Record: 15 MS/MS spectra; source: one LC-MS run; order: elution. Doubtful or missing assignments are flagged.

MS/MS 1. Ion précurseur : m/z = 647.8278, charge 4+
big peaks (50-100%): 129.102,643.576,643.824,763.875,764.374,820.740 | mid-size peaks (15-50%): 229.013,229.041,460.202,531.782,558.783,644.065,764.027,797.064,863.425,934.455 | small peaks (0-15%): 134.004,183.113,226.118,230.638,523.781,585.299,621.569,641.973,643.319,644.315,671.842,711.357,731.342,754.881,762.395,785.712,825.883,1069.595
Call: KAVVYRETDPSPEERDKKPQES, good, 90%
Elemental formula: C110H178N32O40; Cleavages seen: 7 of 21; Order taken from the database: V4-D9, P10-S11, P12-E13, E14-K18, P19-S22
Fragment annotation:
  460.20 y4
  558.78 y9++
  671.84 y11++ +PE
  763.88 y13++ +PS
  764.03 y19+++
  797.06 y20+++ +V
  820.74 y21+++ +A
  531.78 b9++
  754.88 y13-H2O++
  183.11 b2-NH3
  643.32 precursor-H2O++++
  643.58 precursor-NH3++++
  226.12 internal-PQ
  643.82 precursor-NH3++++ iso1
  764.37 y13++ iso1

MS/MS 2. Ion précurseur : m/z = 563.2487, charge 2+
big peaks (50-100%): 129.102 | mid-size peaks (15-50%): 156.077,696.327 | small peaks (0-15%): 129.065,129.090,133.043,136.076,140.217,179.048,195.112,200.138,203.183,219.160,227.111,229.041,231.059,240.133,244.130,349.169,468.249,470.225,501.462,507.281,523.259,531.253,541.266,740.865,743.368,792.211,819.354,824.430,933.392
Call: KDGLEM[Oxidation]EKC[Carbamidomethyl], good, 90%
Elemental formula: C44H76N12O18S2; Cleavages seen: 3 of 8; Order taken from the database: K1-D2, G3-E7
Fragment annotation:
  179.05 y1 +C[Carbamidomethyl]
  244.13 b2 +KD
  819.35 b7
  933.39 y8-CH4SO
  531.25 precursor-CH4SO++
  133.04 imm(C(cam))

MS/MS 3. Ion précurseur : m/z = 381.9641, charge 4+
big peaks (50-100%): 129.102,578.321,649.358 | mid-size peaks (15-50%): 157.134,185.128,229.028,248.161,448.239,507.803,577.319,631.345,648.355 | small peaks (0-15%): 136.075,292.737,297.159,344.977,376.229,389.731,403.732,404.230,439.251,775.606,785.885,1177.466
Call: KEGVVHGVATVAEKT, good, 90%
Elemental formula: C66H113N19O22; Cleavages seen: 5 of 14; Order taken from the database: K1-G3, V4-V8, T10-V11, A12-E13, K14-T15
Fragment annotation:
  248.16 y2 +KT
  448.24 y4 +AE
  648.36 y6 +TV
  404.23 y12+++
  403.73 b8++
  439.25 b9++ +A
  297.16 b3-H2O

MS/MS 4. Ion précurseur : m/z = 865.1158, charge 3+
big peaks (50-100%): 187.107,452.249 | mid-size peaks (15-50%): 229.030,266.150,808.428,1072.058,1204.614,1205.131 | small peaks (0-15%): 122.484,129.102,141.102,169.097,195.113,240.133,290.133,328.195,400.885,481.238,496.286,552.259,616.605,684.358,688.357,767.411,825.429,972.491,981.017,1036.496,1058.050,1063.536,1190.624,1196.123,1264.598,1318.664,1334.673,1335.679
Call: KQAPAPSQPPTSQGPPKSTGQAPPAPA, good, 90%
Elemental formula: C113H181N33O37; Cleavages seen: 8 of 26; Order taken from the database: K1-A3, P4-A5, P6-Q8, P9-S12, P15-A22, P23-A25, P26-A27
Fragment annotation:
  187.11 y2 +PA
  452.25 y5 +PPA
  328.20 b3 +KQA
  496.29 b5 +PA
  808.43 b8 +PSQ
  1190.62 b12
  1318.66 b13 +Q
  688.36 b14++ +G
  169.10 y2-H2O
  240.13 b2-NH3
  195.11 internal-PP
  266.15 internal-PAP
  481.24 internal-PAPSQ

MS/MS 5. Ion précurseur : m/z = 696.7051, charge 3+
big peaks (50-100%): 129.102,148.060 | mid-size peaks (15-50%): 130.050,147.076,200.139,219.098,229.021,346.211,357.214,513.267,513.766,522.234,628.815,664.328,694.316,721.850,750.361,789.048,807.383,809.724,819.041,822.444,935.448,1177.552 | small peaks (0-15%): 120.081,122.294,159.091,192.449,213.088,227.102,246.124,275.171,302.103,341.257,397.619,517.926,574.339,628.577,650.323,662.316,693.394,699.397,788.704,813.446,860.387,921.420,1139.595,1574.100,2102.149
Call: KKLAEENPDLQEAYIAKQ, firm, 99%
Elemental formula: C92H150N24O31; Cleavages seen: 9 of 17; Order taken from the database: L3-E6, P8-D9, L10-Q11, A13-I15
Fragment annotation:
  147.08 y1 +Q
  275.17 y2 +K
  346.21 y3 +A
  693.39 y6 +AYI
  822.44 y7 +E
  129.10 b2++ +KK
  699.40 b6
  813.45 b7 +N
  513.27 b9++ +PD
  130.05 y1-NH3
  513.77 b9++ iso1

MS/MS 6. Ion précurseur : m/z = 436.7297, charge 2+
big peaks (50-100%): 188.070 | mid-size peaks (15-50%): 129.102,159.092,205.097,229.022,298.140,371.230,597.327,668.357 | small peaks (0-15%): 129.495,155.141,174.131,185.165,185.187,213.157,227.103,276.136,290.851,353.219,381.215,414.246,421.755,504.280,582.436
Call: KLEPEAW, good, 95%
Elemental formula: C41H61N9O12; Cleavages seen: 3 of 6; Order taken from the database: K1-E3, P4-E5
Fragment annotation:
  205.10 y1 +W
  276.14 y2 +A
  371.23 b3 +KLE
  597.33 b5 +PE
  668.36 b6 +A
  353.22 b3-H2O
  298.14 internal-PEA
  159.09 imm(W)

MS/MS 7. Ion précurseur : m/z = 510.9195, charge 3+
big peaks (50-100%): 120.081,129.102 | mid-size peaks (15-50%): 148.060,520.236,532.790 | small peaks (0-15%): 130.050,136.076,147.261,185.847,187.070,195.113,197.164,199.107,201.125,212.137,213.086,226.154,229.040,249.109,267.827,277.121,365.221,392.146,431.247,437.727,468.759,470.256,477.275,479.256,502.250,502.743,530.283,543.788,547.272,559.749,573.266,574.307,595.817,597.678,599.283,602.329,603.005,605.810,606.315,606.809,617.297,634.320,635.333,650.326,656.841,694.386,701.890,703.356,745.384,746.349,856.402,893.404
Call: KLLSDHIEQM[Oxidation]ATE, firm, 99%
Elemental formula: C64H107N17O24S; Cleavages seen: 6 of 12; Order taken from the database: K1-H6, I7-E8
Fragment annotation:
  148.06 y1 +E
  249.11 y2 +T
  694.39 b6
  468.76 b8++ +IE
  532.79 b9++ +Q
  606.32 b10++ +M[Oxidation]
  130.05 y1-H2O

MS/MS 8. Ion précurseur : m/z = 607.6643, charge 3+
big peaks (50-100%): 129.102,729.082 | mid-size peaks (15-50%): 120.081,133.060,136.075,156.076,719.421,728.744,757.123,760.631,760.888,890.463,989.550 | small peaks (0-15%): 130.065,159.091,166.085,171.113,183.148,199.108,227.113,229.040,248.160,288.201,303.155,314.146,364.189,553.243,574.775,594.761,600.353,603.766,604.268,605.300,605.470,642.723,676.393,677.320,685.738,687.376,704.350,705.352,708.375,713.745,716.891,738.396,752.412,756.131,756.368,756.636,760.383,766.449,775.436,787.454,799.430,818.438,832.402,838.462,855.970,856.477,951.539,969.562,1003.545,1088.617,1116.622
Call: KDAYQVILDGVKGGTKE, good, 90%
Elemental formula: C80H133N21O27; Cleavages seen: 4 of 16; Order taken from the database: K1-V6, G10-E17
Fragment annotation:
  775.44 y8
  890.46 y9 +D
  1003.55 y10 +L
  1116.62 y11 +I
  705.35 b6
  818.44 b7 +I
  136.08 imm(Y)

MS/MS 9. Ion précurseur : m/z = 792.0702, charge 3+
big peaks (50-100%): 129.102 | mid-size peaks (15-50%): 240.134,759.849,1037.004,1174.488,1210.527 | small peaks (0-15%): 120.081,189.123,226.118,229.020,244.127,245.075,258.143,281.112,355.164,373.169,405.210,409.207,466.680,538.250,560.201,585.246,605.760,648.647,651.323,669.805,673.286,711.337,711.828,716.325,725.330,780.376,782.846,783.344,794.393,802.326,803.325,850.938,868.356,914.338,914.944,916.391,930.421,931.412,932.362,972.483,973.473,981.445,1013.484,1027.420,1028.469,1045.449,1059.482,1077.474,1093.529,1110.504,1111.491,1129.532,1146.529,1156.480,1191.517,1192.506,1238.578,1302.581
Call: KADEGKKETSPESSLIQDEIAV, tentative, 60%
Fragment annotation:
  189.12 y2 +AV
  794.39 b15++
  850.94 b16++ +I
  972.48 b18++ +QD
  1037.00 b19++ +E
  1093.53 b20++ +I

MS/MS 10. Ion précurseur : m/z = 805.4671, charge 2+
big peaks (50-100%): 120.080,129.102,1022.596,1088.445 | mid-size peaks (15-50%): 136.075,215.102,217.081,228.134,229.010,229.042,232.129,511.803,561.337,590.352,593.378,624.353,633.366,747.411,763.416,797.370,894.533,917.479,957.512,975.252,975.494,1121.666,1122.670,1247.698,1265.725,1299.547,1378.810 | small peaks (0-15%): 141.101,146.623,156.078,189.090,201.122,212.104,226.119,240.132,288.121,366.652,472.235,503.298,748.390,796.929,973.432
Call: KITHLSTLQVGSLNV, good, 90%
Elemental formula: C71H124N20O22; Cleavages seen: 6 of 14; Order taken from the database: K1-L5, S6-L8, G11-S12, N14-V15
Fragment annotation:
  232.13 y2 +NV
  593.38 b5
  894.53 b8 +STL
  1022.60 b9 +Q
  511.80 b9++
  1121.67 b10 +V
  561.34 b10++
  1265.73 b12 +GS
  633.37 b12++
  1378.81 b13 +L
  215.10 y2-NH3
  472.24 y5-NH3
  503.30 b9-NH3++
  1247.70 b12-H2O
  624.35 b12-H2O++
  1122.67 b10 iso1

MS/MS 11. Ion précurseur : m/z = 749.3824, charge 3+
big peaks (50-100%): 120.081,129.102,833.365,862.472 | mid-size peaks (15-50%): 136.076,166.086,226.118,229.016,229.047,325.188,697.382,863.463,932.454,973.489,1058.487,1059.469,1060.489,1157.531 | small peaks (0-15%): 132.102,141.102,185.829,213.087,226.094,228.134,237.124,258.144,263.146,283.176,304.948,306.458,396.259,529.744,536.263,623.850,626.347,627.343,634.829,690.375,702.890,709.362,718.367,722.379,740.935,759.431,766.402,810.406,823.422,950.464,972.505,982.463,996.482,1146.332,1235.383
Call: KMADC[Carbamidomethyl]GGLPQVVQPGKLTEAF, good, 90%
Elemental formula: C98H160N26O30S2; Cleavages seen: 6 of 20; Order taken from the database: K1-L8, P9-Q10, V12-Q13, P14-E19
Fragment annotation:
  166.09 y1 +F
  237.12 y2 +A
  862.47 y8
  833.37 b8
  1058.49 b10 +PQ
  529.74 b10++
  1157.53 b11 +V
  690.38 y6-H2O
  972.51 y9-H2O
  973.49 y9-NH3
  228.13 internal-GGL
  283.18 internal-PGK
  325.19 internal-PQV
  396.26 internal-PGKL
  120.08 imm(F)

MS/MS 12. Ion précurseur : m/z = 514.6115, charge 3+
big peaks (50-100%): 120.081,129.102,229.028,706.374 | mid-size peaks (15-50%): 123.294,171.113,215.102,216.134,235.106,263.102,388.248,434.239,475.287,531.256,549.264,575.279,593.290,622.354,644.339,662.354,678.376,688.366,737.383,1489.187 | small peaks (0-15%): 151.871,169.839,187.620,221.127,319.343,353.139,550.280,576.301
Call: KTFESLVDFSKALG, good, 90%
Elemental formula: C71H112N16O22; Cleavages seen: 6 of 13; Order taken from the database: K1-S5, K11-G14
Fragment annotation:
  388.25 y4
  475.29 y5 +S
  622.35 y6 +F
  737.38 y7 +D
  593.29 b5
  706.37 b6 +L
  171.11 y2-H2O
  575.28 b5-H2O
  688.37 b6-H2O
  678.38 a6
  215.10 internal-VD
  216.13 internal-SK
  235.11 internal-FS
  263.10 internal-DF
  434.24 internal-FSKA
  120.08 imm(F)

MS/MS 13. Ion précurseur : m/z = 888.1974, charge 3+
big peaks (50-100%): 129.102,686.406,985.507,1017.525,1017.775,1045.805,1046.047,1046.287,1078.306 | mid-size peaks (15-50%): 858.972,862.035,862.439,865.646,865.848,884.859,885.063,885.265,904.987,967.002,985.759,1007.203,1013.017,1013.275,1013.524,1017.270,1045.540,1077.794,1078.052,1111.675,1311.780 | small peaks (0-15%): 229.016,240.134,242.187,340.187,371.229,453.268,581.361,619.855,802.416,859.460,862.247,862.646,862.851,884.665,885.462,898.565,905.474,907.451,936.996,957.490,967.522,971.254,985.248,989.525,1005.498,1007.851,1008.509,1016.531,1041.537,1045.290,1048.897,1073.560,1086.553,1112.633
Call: KIKPSTLQVENISIGGVLVPLELKS, good, 90%
Elemental formula: C121H212N30O36; Cleavages seen: 6 of 24; Order taken from the database: K1-I2, K3-N11, S13-I14, G15-V17, L18-V19, P20-S25
Fragment annotation:
  686.41 y6
  898.57 y8 +LV
  1111.68 y11 +GGV
  1311.78 y13 +SI
  242.19 b2 +KI
  619.86 b11++

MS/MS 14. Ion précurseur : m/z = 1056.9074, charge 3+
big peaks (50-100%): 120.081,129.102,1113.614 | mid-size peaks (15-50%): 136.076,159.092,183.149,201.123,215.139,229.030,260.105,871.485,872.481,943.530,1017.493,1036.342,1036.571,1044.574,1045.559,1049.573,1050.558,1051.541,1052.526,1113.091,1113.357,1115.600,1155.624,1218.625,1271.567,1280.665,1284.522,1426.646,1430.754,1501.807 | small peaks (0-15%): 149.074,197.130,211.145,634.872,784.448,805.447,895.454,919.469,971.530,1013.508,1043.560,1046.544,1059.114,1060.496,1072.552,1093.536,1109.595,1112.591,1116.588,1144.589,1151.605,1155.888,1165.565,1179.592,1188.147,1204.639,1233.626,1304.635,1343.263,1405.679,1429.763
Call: KAAIISAEGDSKAAELIANSLATAGDGLIELR, tentative, 60%
Fragment annotation:
  872.48 y8
  943.53 y9 +A
  1044.57 y10 +T
  1115.60 y11 +A
  1429.76 y14 +NSL
  784.45 b8
  1113.61 b23++
  1155.62 y23-H2O++
  1430.75 y14 iso1

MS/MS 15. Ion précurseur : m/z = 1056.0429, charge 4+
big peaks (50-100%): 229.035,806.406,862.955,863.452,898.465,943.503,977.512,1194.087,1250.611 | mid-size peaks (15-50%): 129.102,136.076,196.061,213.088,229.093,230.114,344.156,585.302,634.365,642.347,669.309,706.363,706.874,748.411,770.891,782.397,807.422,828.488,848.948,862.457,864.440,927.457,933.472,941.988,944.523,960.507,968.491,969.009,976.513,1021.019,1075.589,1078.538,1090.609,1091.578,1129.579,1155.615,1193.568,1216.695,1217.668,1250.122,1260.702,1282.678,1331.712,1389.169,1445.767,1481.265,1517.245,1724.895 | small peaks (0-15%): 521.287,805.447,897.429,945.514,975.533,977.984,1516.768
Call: KEEKVTLDPELEEALASASDTELYDLAAVLGVHNLLNNP, firm, 99%
Elemental formula: C185H298N46O66; Cleavages seen: 21 of 38; Order taken from the database: K1-L7, P9-E10, A18-S19, T21-E22, Y24-D25, L26-A27, G31-L36, N38-P39
Fragment annotation:
  230.11 y2 +NP
  344.16 y3 +N
  977.51 y9
  1090.61 y10 +L
  1260.70 y12 +AV
  828.49 b7
  943.50 b8 +D
  585.30 b10++ +PE
  1282.68 b11 +L
  706.36 b12++ +E
  770.89 b13++ +E
  806.41 b14++ +A
  1724.90 b15 +L
  862.96 b15++
  898.47 b16++ +A
  941.99 b17++ +S
  1021.02 b19++ +AS
  1078.54 b20++ +D
  1193.57 b22++ +TE
  1250.12 b23++ +L
  1389.17 b25++ +YD
  1516.77 b28++ +LAA
  213.09 y2-NH3
  960.51 y9-NH3
  933.47 b17-NH3++
  968.49 b18-H2O++
  969.01 b18-NH3++
  229.09 internal-NN
  669.31 internal-PELEEA
  136.08 imm(Y)
  863.45 b15++ iso1

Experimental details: The material is from Homo sapiens. Sample details: material: frontal cortex; clinical group: Alzheimer's disease. The protein sample was treated with Lys-N for digestion. MS/MS on Orbitrap Eclipse, fragmentation by HCD.